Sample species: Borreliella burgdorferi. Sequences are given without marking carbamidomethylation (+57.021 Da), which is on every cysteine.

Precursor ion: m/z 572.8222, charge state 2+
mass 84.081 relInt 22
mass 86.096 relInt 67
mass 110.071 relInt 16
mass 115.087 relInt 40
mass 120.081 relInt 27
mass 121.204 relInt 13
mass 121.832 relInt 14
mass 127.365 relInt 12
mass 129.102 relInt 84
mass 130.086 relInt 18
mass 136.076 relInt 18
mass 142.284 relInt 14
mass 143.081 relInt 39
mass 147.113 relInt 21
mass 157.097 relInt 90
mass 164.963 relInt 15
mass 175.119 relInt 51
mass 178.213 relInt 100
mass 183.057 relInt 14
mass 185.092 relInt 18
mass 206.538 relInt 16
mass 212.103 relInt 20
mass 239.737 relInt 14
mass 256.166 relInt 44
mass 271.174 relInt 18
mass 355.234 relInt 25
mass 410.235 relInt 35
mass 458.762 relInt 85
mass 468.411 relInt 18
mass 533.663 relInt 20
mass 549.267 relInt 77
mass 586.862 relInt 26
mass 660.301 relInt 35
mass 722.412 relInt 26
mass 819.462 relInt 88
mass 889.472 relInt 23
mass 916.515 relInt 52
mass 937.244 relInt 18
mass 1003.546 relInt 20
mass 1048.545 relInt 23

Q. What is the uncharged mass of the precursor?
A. Result 1143.630 Da; calc: (m/z − 1.00728) × 2.

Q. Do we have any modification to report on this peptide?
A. Yes, the following: acetylation on the N-terminus.

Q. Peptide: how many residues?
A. Peptide length = 10 residues.

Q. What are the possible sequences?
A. (+42.01)-VSPPLFDSLK 0.90

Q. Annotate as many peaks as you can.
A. 84.081 = imm(K-NH3), 86.096 = imm(L/I), 120.081 = imm(F), 129.102 = y1-H2O, 130.086 = y1-NH3, 147.113 = y1, 410.235 = y7²⁺, 458.762 = y8²⁺, 722.412 = y6, 819.462 = y7, 916.515 = y8, 1003.546 = y9